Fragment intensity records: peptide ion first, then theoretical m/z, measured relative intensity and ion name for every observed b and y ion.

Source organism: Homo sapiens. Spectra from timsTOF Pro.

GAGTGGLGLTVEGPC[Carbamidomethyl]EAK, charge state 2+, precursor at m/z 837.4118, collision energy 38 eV
• [344.156 498] = b5
• [347.193 261] = y3
• [401.178 209] = b6
• [514.262 285] = b7
• [571.283 189] = b8
• [604.276 130] = y5
• [661.297 453] = y6
• [684.367 251] = b9
• [785.415 323] = b10
• [790.340 690] = y7
• [884.484 281] = b11
• [889.408 223] = y8
• [990.456 391] = y9
• [1013.526 192] = b12
• [1070.548 412] = b13
• [1103.540 254] = y10
• [1160.562 999] = y11
• [1273.646 82] = y12
• [1327.631 31] = b15
• [1330.667 230] = y13
• [1387.689 343] = y14

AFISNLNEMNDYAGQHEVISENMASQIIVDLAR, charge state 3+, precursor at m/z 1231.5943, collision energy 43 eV
• [332.197 490] = b3
• [359.240 126] = y3
• [419.229 54] = b4
• [474.267 347] = y4
• [573.336 461] = y5
• [646.356 670] = b6
• [686.420 299] = y6
• [760.399 796] = b7
• [799.504 413] = y7
• [889.441 419] = b8
• [927.562 580] = y8
• [1014.594 628] = y9
• [1017.455 526] = b18++
• [1020.482 233] = b9
• [1073.997 455] = b19++
• [1134.525 479] = b10
• [1216.672 191] = y11
• [1222.616 437] = y22++
• [1330.715 180] = y12
• [1337.151 443] = y24++
• [1467.192 317] = y26++
• [1483.652 999] = b13
• [1504.182 634] = b27++
• [1524.214 508] = y27++
• [1637.777 437] = y29++

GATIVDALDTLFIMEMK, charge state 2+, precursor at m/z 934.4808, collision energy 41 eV
• [442.266 728] = b5
• [538.236 859] = y4
• [628.330 999] = b7
• [798.389 541] = y6
• [856.441 541] = b9
• [911.473 616] = y7
• [1012.521 598] = y8
• [1127.547 205] = y9
• [1217.641 355] = b12
• [1240.632 532] = y10
• [1525.764 177] = y13

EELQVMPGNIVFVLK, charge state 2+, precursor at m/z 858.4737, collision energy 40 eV
• [372.177 642] = b3
• [500.235 219] = b4
• [506.334 535] = y4
• [599.304 392] = b5
• [605.402 250] = y5
• [730.344 454] = b6
• [832.529 341] = y7
• [889.551 270] = y8
• [986.603 928] = y9
• [998.461 204] = b9
• [1117.644 999] = y10
• [1216.712 469] = y11

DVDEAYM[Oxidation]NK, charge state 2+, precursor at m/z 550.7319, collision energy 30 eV
• [215.103 99] = b2
• [261.156 147] = y2
• [330.130 158] = b3
• [408.191 203] = y3
• [459.172 69] = b4
• [530.209 48] = b5
• [571.254 575] = y4
• [642.292 331] = y5
• [693.273 77] = b6
• [771.334 174] = y6
• [840.308 34] = b7
• [886.361 999] = y7
• [985.430 49] = y8

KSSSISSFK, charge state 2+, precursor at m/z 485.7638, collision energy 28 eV
• [294.181 895] = y2
• [381.213 773] = y3
• [390.198 848] = b4
• [468.245 999] = y4
• [503.282 773] = b5
• [668.361 575] = y6
• [677.346 688] = b7
• [755.393 659] = y7
• [824.415 895] = b8
• [842.425 933] = y8